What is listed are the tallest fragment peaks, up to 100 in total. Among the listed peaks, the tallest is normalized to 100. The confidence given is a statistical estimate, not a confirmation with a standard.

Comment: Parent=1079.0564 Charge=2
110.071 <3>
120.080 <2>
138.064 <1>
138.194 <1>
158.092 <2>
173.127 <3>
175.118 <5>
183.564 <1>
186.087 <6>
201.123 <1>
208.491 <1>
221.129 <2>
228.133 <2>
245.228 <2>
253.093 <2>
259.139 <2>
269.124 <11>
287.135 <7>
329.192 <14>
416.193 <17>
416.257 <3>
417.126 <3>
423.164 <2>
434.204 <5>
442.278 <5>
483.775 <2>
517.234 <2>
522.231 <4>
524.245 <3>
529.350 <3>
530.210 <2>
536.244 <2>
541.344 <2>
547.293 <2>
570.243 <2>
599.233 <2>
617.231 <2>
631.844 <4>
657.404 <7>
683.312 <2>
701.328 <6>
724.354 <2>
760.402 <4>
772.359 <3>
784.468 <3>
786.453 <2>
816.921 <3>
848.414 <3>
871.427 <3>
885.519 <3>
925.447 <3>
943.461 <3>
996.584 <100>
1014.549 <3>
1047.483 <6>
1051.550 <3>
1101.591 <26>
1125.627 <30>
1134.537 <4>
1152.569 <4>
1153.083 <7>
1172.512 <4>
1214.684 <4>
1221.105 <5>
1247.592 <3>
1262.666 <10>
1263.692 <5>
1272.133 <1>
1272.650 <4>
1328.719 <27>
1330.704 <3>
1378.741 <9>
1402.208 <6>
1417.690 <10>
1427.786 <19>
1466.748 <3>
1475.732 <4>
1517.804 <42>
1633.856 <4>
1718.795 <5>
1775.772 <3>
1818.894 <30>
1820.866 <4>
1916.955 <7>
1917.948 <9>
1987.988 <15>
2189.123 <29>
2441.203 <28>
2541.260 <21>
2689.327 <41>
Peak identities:
y(1) +R: 175.12
y(3) +PG: 329.19
y(4) +L: 442.28
y(5) +V: 541.34
y(8) +GSV: 784.47
y(9) +T: 885.52
y(10) +E: 1014.55
y(11) +S: 1101.59
y(12) +I: 1214.68
y(13) +N: 1328.72
y(14) +V: 1427.79
b(2) +TV: 201.12
b(6): 617.23
y(1)-17: 158.09
b(6)-18: 599.23
a(2): 173.13
Possible peptides:
* TVDGEDIVNISETGSVVLPGR | 0.99
Modified residues: none
Elemental formula: C91H153N25O35
Theoretical neutral mass: 2156.0961 Da
Error: +1.0 ppm
Explained intensity: 17%
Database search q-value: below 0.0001
Order taken from the database: T1-V2, D3-D6, G14-V16, P19-G20

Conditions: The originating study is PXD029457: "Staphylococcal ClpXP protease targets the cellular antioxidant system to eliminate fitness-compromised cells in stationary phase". Species sampled: Staphylococcus aureus. The digestion used trypsin. Spectrometer: Orbitrap Fusion Lumos.